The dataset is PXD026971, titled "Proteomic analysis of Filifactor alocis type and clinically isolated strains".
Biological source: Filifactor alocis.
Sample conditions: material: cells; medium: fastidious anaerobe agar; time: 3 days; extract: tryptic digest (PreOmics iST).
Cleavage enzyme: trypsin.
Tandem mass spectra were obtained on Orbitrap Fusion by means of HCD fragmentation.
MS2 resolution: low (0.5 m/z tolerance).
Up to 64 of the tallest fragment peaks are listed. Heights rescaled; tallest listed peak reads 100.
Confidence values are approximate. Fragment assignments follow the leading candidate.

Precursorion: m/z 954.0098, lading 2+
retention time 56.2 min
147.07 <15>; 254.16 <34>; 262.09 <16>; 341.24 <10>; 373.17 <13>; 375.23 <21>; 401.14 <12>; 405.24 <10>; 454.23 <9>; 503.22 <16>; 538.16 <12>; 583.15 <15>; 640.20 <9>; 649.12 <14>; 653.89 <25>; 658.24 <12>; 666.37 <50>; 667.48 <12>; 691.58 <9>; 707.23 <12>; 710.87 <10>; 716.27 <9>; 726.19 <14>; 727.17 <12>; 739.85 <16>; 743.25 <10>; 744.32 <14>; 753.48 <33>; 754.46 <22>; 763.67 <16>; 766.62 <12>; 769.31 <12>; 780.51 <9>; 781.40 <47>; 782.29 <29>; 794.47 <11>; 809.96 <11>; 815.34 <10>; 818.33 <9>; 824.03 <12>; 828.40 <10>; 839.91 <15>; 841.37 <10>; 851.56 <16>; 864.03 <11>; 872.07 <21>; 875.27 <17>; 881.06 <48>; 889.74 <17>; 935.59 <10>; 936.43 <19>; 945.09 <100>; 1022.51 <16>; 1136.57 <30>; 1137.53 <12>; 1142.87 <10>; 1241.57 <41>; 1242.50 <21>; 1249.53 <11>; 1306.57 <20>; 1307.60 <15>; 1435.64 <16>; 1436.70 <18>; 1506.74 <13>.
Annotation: 147.07 -> y1+ | 262.09 -> y2+ | 375.23 -> y3+ | 503.22 -> y4+ | 666.37 -> y5+ | 781.40 -> y6+ | 1022.51 -> y8+ | 1136.57 -> y9+ | 1249.53 -> y10+ | 1306.57 -> y11+ | 653.89 -> y11++ | 1435.64 -> y12+ | 1506.74 -> y13+ | 818.33 -> y14++ | 401.14 -> b4+ | 658.24 -> b7+ | 1241.57 -> b12+ | 881.06 -> b16++ | 254.16 -> b3-H2O+ | 454.23 -> b5-H2O+ | 583.15 -> b6-H2O+ | 640.20 -> b7-H2O+ | 373.17 -> a4+ | 945.09 -> precursor-H2O++ | 667.48 -> y5+ isotope | 782.29 -> y6+ isotope | 1137.53 -> y9+ isotope | 1242.50 -> b12+ isotope | 1307.60 -> y11+ isotope | 1436.70 -> y12+ isotope
Proposed sequence: GTIEAEGINIKDYKLDK
How sure: very strong
Competing matches: none in contention
Monoisotopic mass: 1906.0048 Da
Error: +0.2 ppm
Bonds covered: 13 of 16
Taxon: Filifactor alocis
Measured neutral mass: 1906.005 Da